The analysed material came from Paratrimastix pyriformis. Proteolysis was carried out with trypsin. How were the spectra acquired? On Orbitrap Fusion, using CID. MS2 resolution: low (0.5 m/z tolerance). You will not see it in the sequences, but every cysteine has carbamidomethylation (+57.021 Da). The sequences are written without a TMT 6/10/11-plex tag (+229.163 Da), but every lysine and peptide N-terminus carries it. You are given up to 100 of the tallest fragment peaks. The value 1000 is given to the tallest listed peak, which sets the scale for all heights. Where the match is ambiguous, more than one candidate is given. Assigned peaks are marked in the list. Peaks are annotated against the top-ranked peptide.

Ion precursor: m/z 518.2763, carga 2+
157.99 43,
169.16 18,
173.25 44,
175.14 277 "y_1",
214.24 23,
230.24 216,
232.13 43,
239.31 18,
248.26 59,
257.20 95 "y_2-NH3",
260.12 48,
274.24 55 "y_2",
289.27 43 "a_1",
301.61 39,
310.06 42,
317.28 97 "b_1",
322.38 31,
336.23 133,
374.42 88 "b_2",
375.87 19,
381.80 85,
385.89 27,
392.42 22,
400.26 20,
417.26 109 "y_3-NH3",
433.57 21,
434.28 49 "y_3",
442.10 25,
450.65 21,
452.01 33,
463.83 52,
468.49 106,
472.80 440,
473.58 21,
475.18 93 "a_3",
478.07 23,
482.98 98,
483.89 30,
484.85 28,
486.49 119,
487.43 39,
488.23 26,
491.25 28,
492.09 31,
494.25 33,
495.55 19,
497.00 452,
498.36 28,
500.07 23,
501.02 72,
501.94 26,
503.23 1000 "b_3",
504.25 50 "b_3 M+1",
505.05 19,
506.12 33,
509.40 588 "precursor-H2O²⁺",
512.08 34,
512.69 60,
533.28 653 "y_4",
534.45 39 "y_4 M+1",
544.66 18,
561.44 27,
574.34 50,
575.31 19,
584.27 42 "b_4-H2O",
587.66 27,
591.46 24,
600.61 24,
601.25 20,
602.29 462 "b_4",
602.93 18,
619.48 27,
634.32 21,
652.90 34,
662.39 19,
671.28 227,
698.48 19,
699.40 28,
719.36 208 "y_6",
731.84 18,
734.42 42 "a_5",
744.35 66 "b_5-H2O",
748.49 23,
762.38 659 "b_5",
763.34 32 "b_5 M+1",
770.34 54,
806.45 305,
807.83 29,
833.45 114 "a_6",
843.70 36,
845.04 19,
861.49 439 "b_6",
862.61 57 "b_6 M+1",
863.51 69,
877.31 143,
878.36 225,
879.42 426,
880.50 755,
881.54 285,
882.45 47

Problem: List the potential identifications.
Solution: SGEVCVR, confident, 99%

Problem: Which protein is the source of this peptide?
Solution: acetyl-CoA C-acetyltransferase (PAPYR_10367, A0ABQ8U685), residues 210 to 216.

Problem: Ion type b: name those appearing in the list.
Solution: b1, b2, b3, b4, b5 and b6.

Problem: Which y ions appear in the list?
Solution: y1, y2, y3, y4 and y6.